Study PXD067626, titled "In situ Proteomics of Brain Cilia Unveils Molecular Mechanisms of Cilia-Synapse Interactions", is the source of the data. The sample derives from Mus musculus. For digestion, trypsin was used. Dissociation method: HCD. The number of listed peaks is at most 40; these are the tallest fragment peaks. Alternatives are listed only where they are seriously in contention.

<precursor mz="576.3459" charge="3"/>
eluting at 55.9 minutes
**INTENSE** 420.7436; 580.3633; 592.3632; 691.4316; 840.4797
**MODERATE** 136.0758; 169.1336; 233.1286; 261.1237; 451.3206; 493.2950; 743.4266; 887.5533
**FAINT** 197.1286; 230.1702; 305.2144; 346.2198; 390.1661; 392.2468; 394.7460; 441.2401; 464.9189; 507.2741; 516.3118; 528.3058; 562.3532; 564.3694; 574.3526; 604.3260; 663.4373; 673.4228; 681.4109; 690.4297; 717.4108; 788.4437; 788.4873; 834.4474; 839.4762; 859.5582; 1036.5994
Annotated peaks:
y1 +K[TMTpro]	451.3206
y2 +E	580.3633
y3 +Y	743.4266
y4 +P	840.4797
y4++	420.7436
y6 +PV	1036.5994
b1 +[TMTpro]-S	392.2468
b2 +T	493.2950
b3 +V	592.3632
b4 +V	691.4316
b5 +P	788.4873
b6 +V	887.5533
y2-H2O	562.3532
b3-H2O	574.3526
b4-H2O	673.4228
a3	564.3694
a4	663.4373
a6	859.5582
internal VP-CO	169.1336
internal VP	197.1286
internal PY-CO	233.1286
internal PY	261.1237
internal PYE	390.1661
imm(Y)	136.0758
tag ion	305.2144
Potential peptides:
1) [TMTpro]-STVVPVPYEK[TMTpro]: very high
Elemental formula: C68[13C]14H133N13[15N]4O22 | Theoretical neutral mass: 1726.0162 Da | Intensity explained: 90% | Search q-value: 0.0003 | Species: Mus musculus